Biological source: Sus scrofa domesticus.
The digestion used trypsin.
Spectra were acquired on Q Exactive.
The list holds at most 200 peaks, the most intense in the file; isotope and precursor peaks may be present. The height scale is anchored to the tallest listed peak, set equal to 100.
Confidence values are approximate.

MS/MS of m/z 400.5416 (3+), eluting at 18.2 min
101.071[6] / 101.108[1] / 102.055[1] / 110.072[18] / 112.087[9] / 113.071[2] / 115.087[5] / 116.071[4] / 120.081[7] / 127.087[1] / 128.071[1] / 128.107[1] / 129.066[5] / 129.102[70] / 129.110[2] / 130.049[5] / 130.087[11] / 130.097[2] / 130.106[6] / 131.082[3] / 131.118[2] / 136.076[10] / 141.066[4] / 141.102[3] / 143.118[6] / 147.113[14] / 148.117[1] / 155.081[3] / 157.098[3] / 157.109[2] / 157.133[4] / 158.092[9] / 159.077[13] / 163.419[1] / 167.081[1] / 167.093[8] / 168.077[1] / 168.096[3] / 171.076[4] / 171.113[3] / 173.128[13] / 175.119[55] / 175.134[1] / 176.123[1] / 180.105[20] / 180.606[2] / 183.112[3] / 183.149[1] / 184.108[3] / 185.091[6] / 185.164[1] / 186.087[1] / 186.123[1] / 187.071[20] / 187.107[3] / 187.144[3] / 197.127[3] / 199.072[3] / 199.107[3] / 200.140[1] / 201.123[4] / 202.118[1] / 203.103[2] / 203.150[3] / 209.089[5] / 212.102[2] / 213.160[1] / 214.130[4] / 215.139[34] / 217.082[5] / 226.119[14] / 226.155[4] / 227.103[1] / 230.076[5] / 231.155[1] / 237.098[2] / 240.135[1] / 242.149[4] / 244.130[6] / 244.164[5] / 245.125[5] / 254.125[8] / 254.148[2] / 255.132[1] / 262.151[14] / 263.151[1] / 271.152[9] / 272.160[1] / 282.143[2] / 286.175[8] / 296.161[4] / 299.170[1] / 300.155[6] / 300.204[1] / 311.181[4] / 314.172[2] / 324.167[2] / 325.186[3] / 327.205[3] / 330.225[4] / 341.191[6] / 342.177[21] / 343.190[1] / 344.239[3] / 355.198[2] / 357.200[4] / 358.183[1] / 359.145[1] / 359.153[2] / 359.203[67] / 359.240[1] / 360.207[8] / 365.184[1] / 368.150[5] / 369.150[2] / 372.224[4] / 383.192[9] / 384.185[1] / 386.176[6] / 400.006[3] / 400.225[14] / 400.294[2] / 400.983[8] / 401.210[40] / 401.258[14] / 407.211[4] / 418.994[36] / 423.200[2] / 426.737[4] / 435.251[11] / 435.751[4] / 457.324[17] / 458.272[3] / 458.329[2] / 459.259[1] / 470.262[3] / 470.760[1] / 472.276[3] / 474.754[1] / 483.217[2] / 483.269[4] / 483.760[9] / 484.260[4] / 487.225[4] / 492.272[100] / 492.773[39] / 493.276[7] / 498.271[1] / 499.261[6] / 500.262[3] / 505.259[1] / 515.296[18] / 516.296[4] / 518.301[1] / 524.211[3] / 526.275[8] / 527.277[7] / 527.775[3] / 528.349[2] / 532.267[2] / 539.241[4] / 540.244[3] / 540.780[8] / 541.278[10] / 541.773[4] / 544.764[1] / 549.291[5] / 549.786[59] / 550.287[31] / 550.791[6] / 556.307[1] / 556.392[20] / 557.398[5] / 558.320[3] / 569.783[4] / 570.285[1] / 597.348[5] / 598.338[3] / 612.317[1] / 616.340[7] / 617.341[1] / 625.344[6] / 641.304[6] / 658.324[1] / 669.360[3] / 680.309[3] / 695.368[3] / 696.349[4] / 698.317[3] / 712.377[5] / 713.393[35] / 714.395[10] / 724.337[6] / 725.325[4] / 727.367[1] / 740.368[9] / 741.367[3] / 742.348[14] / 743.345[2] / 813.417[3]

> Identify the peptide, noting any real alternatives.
{"TN(+0.98)NRPTGVPSR": 0.99}

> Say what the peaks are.
112.09 R-NH3 immonium
129.10 internal GV-CO
131.08 internal TG-CO
141.07 internal TG-H2O
157.10 internal GV
157.11 y1-H2O
158.09 y1-NH3
159.08 internal TG
167.08 internal PS-H2O
171.11 internal PT-CO
175.12 y1
176.12 y1 iso1
180.11 y3++
180.61 y3++ iso1
185.09 internal PS
197.13 internal VP
199.07 b2-H2O
199.11 internal PT
217.08 b2
230.08 internal N(+0.98)N
245.13 y2-NH3
254.15 internal GVP
262.15 y2
271.15 internal NR
341.19 y3-H2O
342.18 y3-NH3
355.20 internal PTGV
357.20 y7++
359.20 y3
360.21 y3 iso1
386.18 internal N(+0.98)NR
426.74 y8-NH3++
435.25 y8++
435.75 y8++ iso1
458.27 y4
483.27 y9-H2O++
483.76 y9-NH3++
484.26 y9-NH3++ iso1
487.23 b4
492.27 y9++
492.77 y9++ iso1
493.28 y9++ iso2
498.27 y5-NH3
515.30 y5
516.30 y5 iso1
540.78 y10-H2O++
541.28 y10-NH3++
549.79 y10++
550.29 y10++ iso1
550.79 y10++ iso2
616.34 y6
617.34 y6 iso1
713.39 y7
714.40 y7 iso1
724.34 b7-H2O
725.33 b7-NH3
742.35 b7
743.35 b7 iso1